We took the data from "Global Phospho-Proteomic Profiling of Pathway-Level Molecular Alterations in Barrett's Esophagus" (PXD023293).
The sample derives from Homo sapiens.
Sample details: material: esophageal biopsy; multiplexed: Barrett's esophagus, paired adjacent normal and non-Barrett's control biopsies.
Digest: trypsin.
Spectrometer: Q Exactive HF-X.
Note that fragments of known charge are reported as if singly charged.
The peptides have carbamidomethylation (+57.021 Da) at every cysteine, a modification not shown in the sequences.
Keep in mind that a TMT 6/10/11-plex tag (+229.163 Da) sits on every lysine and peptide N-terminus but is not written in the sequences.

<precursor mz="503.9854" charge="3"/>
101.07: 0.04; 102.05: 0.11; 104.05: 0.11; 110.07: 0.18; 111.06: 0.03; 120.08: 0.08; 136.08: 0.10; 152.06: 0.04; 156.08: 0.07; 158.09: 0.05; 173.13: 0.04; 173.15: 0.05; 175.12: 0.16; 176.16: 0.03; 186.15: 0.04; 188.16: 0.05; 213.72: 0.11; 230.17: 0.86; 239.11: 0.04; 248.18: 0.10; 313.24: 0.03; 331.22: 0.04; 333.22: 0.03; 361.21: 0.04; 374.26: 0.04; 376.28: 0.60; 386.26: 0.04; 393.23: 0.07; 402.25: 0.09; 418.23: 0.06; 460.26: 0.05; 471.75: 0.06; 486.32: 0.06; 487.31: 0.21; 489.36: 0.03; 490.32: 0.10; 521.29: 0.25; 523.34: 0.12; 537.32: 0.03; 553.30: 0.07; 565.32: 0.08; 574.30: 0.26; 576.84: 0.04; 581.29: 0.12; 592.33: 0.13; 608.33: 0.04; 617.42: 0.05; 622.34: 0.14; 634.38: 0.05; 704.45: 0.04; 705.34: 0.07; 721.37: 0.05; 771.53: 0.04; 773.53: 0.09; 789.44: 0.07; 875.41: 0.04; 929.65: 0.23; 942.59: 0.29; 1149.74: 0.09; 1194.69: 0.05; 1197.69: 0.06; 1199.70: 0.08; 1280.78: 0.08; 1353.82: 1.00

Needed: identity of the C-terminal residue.
Lysine, i.e. K.

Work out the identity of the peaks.
y1 376.28, y4 929.65, y6 1149.74, b1 361.21, b2 418.23, b3 581.29, a1 333.22, a3 553.30, imm(M) 104.05, imm(Y) 136.08, cleaved tag 230.17

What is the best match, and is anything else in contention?
MGYPVKK 0.90